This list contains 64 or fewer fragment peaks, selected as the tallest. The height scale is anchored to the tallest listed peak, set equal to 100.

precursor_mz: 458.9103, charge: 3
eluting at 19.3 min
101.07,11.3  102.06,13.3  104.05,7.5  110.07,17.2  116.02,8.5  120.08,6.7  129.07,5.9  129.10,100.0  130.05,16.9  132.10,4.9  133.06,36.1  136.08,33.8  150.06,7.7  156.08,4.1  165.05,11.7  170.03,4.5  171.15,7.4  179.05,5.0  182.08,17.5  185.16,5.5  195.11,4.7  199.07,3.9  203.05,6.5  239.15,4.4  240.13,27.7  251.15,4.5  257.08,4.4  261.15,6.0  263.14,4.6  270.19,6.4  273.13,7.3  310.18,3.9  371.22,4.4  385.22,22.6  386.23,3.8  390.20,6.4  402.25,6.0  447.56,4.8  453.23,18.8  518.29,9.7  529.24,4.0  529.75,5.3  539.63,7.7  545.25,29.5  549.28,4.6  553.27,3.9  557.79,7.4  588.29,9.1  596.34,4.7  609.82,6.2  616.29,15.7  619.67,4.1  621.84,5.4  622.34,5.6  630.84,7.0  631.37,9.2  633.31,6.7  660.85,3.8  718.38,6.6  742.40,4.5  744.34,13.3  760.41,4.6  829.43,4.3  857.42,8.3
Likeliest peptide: RLDC[Carbamidomethyl]AQLKEKN
Match probability: 0.99
Mods: carbamidomethylation on C4
Elemental formula: C56H99N19O19S
Monoisotopic mass: 1373.7085 Da
Intensity explained: 39%
Bond coverage: 9 of 10
Source protein: 2',3'-cyclic-nucleotide 3'-phosphodiesterase (CNP, P09543)
Position in protein: 155-165
Species: Homo sapiens
Neutral mass: 1373.709 Da
Peptide ends: one end was not made by the enzyme
Residues whose order the peaks leave open: R1-L2
Annotated peaks: 101.07: Imm-Q, 102.06: Imm-E, 133.06: y1, 261.15: y2, 270.19: b2, 273.13: b4^2, 385.22: b3, 390.20: y3, 453.23: precursor-NH3^3, 518.29: y4, 545.25: b4, 549.28: b9-NH3^2, 553.27: y9^2, 557.79: b9^2, 588.29: a5, 616.29: b5, 621.84: b10^2, 622.34: b10^2+i, 631.37: y5, 742.40: y6-NH3, 744.34: b6, 829.43: a7, 857.42: b7

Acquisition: This sample is of Homo sapiens origin. The sample: material: prefrontal cortex, sarkosyl-insoluble filament extract; clinical group: FTLD-TDP type C; extract: sarkosyl-insoluble, chymotrypsin digest; fraction: 1. Protease for the digest: chymotrypsin. Run on Q Exactive Plus, fragmented with HCD.